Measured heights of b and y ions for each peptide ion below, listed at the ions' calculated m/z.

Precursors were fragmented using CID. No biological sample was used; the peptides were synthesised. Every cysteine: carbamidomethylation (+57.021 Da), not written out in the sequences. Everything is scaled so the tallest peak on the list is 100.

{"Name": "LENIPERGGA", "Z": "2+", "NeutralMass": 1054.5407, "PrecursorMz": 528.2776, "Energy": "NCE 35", "m_z": [204.098, 243.134, 245.124, 293.651, 350.193, 357.177, 360.199, 407.214, 426.732, 455.243, 470.261, 471.736, 483.754, 489.242, 567.314, 586.294, 696.356, 699.378, 813.421, 852.457, 909.479, 942.464, 966.500], "abundance": [1, 7, 1, 1, 1, 16, 1, 2, 2, 1, 39, 12, 12, 2, 1, 100, 1, 5, 22, 1, 1, 1, 1], "ann": ["y3", "b2", "y5++", "y6++", "y7++", "b3", "y4", "y8++", "b7++", "b8++", "b4", "y9++", "b9++", "y5", "b5", "y6", "b6", "y7", "y8", "b7", "b8", "y9", "b9"]}

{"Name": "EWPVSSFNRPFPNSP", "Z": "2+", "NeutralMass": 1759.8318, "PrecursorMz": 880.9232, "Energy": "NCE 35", "m_z": [316.129, 317.146, 413.182, 414.198, 512.250, 538.270, 552.267, 561.267, 599.282, 625.302, 658.320, 674.836, 686.314, 722.854, 814.421, 816.402, 833.383, 928.464, 947.426, 1075.532, 1103.527, 1162.564, 1200.580, 1249.596, 1347.648, 1348.664, 1444.701, 1445.717, 1558.744, 1645.776], "abundance": [3, 1, 2, 37, 2, 1, 1, 2, 4, 3, 38, 1, 3, 2, 100, 8, 4, 15, 4, 11, 30, 19, 1, 31, 52, 37, 1, 18, 2, 1], "ann": ["b2", "y3", "b3", "y4", "b4", "y9++", "b9++", "y5", "b5", "y11++", "y6", "y12++", "b6", "b12++", "y7", "y14++", "b7", "y8", "b8", "y9", "b9", "y10", "b10", "y11", "b11", "y12", "b12", "y13", "b13", "b14"]}

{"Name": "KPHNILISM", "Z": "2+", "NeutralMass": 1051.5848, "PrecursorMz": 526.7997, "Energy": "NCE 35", "m_z": [150.058, 226.155, 237.090, 239.132, 350.174, 352.216, 363.214, 408.758, 414.226, 452.274, 463.258, 477.257, 576.343, 590.341, 690.385, 703.425, 816.509, 827.444, 903.541, 924.497], "abundance": [3, 28, 56, 1, 8, 6, 3, 33, 1, 67, 6, 2, 2, 9, 2, 23, 100, 39, 14, 1], "ann": ["y1", "b2", "y2", "b4++", "y3", "b6++", "b3", "b7++", "y7++", "b8++", "y4", "b4", "y5", "b5", "y6", "b6", "b7", "y7", "b8", "y8"]}

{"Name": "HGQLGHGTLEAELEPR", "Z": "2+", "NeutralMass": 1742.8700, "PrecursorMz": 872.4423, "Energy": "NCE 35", "m_z": [272.172, 323.146, 401.214, 436.230, 451.236, 478.756, 493.252, 514.298, 529.280, 615.797, 626.320, 630.311, 643.341, 654.831, 672.339, 687.332, 711.373, 714.378, 736.860, 775.402, 785.386, 788.380, 803.913, 843.421, 901.464, 956.505, 1030.506, 1057.552, 1101.544, 1114.574, 1230.586, 1251.633, 1308.654, 1343.670, 1421.738, 1472.713, 1549.797, 1569.766, 1606.818], "abundance": [53, 9, 9, 17, 1, 1, 19, 26, 1, 4, 6, 31, 15, 3, 6, 13, 7, 49, 4, 16, 2, 11, 98, 27, 12, 21, 32, 24, 10, 100, 30, 50, 63, 13, 37, 74, 6, 3, 2], "ann": ["y2", "b3", "y3", "b4", "b9++", "y8++", "b5", "y4", "y9++", "b12++", "y11++", "b6", "y5", "y12++", "b13++", "b7", "y13++", "y6", "b14++", "y14++", "b15++", "b8", "y15++", "y7", "b9", "y8", "b10", "y9", "b11", "y10", "b12", "y11", "y12", "b13", "y13", "b14", "y14", "b15", "y15"]}

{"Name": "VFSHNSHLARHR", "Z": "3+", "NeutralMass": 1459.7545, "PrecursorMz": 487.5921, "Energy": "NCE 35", "m_z": [175.119, 234.643, 236.121, 247.144, 293.143, 312.178, 326.704, 334.176, 336.659, 395.233, 438.749, 461.730, 468.279, 471.235, 495.771, 497.249, 539.316, 564.300, 575.299, 585.278, 607.816, 643.829, 652.400, 681.350, 789.459], "abundance": [4, 1, 1, 4, 1, 2, 1, 1, 1, 1, 4, 3, 3, 8, 11, 1, 1, 14, 2, 1, 100, 8, 1, 16, 1], "ann": ["y1", "y3++", "b4++", "b2", "b5++", "y2", "y5++", "b3", "b6++", "y6++", "y7++", "b8++", "y3", "b4", "y8++", "b9++", "y4", "y9++", "b10++", "b5", "y10++", "b11++", "y5", "y11++", "y6"]}

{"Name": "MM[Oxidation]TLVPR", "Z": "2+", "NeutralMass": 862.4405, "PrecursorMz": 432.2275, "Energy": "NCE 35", "m_z": [175.119, 242.666, 272.172, 279.083, 293.190, 366.707, 371.240, 380.131, 484.324, 493.215, 585.372, 592.283, 689.336, 732.407], "abundance": [2, 1, 37, 31, 1, 9, 18, 12, 20, 9, 100, 16, 1, 7], "ann": ["y1", "y4++", "y2", "b2", "y5++", "y6++", "y3", "b3", "y4", "b4", "y5", "b5", "b6", "y6"]}

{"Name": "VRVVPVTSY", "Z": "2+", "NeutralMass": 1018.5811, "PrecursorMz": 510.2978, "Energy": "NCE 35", "m_z": [182.081, 256.177, 269.113, 276.187, 355.245, 370.161, 376.245, 419.761, 454.314, 460.764, 469.229, 551.366, 566.282, 650.435, 665.350, 751.482, 764.419, 838.515, 920.520], "abundance": [50, 1, 53, 1, 3, 37, 7, 51, 100, 12, 52, 2, 83, 54, 5, 81, 1, 76, 1], "ann": ["y1", "b2", "y2", "b5++", "b3", "y3", "b7++", "b8++", "b4", "y8++", "y4", "b5", "y5", "b6", "y6", "b7", "y7", "b8", "y8"]}

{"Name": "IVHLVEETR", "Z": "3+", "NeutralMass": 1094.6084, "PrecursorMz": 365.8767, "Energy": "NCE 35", "m_z": [138.587, 175.119, 175.613, 203.108, 213.160, 232.155, 267.630, 276.167, 281.689, 317.164, 346.211, 350.219, 373.706, 405.209, 410.732, 461.256, 463.303, 534.252, 562.371, 633.320, 691.414, 746.404, 820.456, 883.463], "abundance": [1, 10, 10, 1, 5, 2, 100, 26, 14, 4, 16, 11, 1, 36, 5, 1, 15, 54, 15, 3, 4, 4, 1, 1], "ann": ["y2++", "y1", "b3++", "y3++", "b2", "b4++", "y4++", "y2", "b5++", "y5++", "b6++", "b3", "y6++", "y3", "b7++", "b8++", "b4", "y4", "b5", "y5", "b6", "y6", "b7", "y7"]}

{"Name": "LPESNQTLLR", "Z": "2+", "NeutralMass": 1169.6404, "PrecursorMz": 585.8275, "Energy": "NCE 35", "m_z": [175.119, 211.144, 288.203, 340.187, 372.722, 401.287, 416.238, 427.219, 480.759, 502.335, 529.285, 541.262, 630.393, 669.320, 744.436, 770.368, 831.468, 883.452, 960.511, 996.536, 1057.564], "abundance": [1, 2, 4, 2, 1, 3, 1, 1, 1, 6, 100, 1, 4, 1, 5, 1, 16, 1, 14, 1, 3], "ann": ["y1", "b2", "y2", "b3", "y6++", "y3", "y7++", "b4", "y8++", "y4", "y9++", "b5", "y5", "b6", "y6", "b7", "y7", "b8", "y8", "b9", "y9"]}

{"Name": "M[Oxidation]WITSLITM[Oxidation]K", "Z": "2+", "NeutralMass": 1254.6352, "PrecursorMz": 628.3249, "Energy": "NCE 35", "m_z": [294.148, 311.186, 334.122, 354.702, 395.196, 405.225, 447.206, 508.280, 548.254, 621.364, 635.286, 708.396, 748.370, 809.444, 861.454, 922.528, 962.502, 1108.607, 1109.537], "abundance": [4, 1, 36, 1, 33, 1, 57, 18, 13, 9, 1, 28, 5, 100, 15, 72, 3, 5, 4], "ann": ["y2", "y5++", "b2", "y6++", "y3", "y7++", "b3", "y4", "b4", "y5", "b5", "y6", "b6", "y7", "b7", "y8", "b8", "y9", "b9"]}

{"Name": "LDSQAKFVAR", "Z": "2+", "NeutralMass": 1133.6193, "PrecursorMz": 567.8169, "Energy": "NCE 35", "m_z": [175.119, 229.118, 246.156, 316.150, 322.174, 345.224, 346.216, 410.245, 445.243, 453.761, 480.761, 492.293, 511.275, 515.246, 620.388, 643.341, 691.425, 790.409, 819.484, 889.478, 906.516, 960.515, 1021.543], "abundance": [2, 3, 3, 1, 1, 5, 1, 2, 2, 100, 1, 18, 14, 3, 15, 1, 17, 2, 3, 4, 5, 2, 1], "ann": ["y1", "b2", "y2", "b3", "b6++", "y3", "y6++", "y7++", "b8++", "y8++", "b9++", "y4", "y9++", "b5", "y5", "b6", "y6", "b7", "y7", "b8", "y8", "b9", "y9"]}